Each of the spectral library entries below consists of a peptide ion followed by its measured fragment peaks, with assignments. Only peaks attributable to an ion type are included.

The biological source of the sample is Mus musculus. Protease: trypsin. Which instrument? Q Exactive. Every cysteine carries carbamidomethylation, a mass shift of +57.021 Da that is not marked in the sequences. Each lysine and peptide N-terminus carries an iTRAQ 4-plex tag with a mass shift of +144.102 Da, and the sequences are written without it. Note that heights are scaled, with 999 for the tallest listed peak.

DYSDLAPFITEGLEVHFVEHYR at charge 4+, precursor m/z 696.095
110.071 191 H immonium
120.081 509 F immonium
136.076 151 Y immonium
145.108 85 whole tag
175.119 142 y1
260.136 97 b1
288.119 93 internal TEG
300.155 65 internal DLA
475.241 124 y3
494.243 90 y7++
604.283 103 y4
625.259 999 b4
693.351 82 y11++
703.351 170 y5
710.349 64 a5
738.343 389 b5
808.396 121 y13++
809.381 396 b6
850.420 308 y6
987.480 329 y7
1086.547 130 y8
1215.591 100 y9
How sure: confident

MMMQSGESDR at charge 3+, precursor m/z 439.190
101.071 167 Q immonium
102.055 110 E immonium
104.053 268 M immonium
112.087 55 R-NH3 immonium
145.061 56 internal SG
145.109 367 whole tag
158.092 205 y1-NH3
159.076 69 internal GE-CO
175.119 999 y1
187.071 109 internal GE
203.067 55 internal SD
248.155 147 a1
273.119 124 y2-NH3
274.103 56 internal SGE
276.149 581 b1
290.146 89 y2
360.150 106 y3-NH3
377.177 563 y3
379.196 77 a2
407.190 765 b2
488.210 103 y4-H2O
506.220 206 y4
510.236 192 a3
538.231 343 b3
545.231 59 y5-H2O
563.242 483 y5
632.260 67 y6-H2O
650.274 497 y6
666.288 68 b4
761.307 117 y7-NH3
How sure: confident

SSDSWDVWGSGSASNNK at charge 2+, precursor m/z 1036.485
145.109 293 whole tag
159.092 99 W immonium
204.146 89 a1
232.140 188 b1
291.214 352 y1
319.173 109 b2
387.248 34 y2-H2O
388.231 111 y2-NH3
389.145 37 internal DSW
405.257 253 y2
416.188 52 b3-H2O
434.200 948 b3
493.237 79 a4
502.274 69 y3-NH3
503.222 230 b4-H2O
519.301 165 y3
521.232 354 b4
589.305 53 y4-NH3
606.333 256 y4
677.372 100 y5
679.318 123 a5
689.303 86 b5-H2O
707.308 60 b5
764.402 61 y6
804.326 95 b6-H2O
804.400 43 y7-NH3
821.424 89 y7
822.339 999 b6
893.409 51 a7
908.453 105 y8
921.406 113 b7
947.463 35 y9-H2O
948.455 98 y9-NH3
965.476 215 y9
1134.529 78 y10-NH3
1151.555 129 y10
1250.627 38 y11
How sure: confident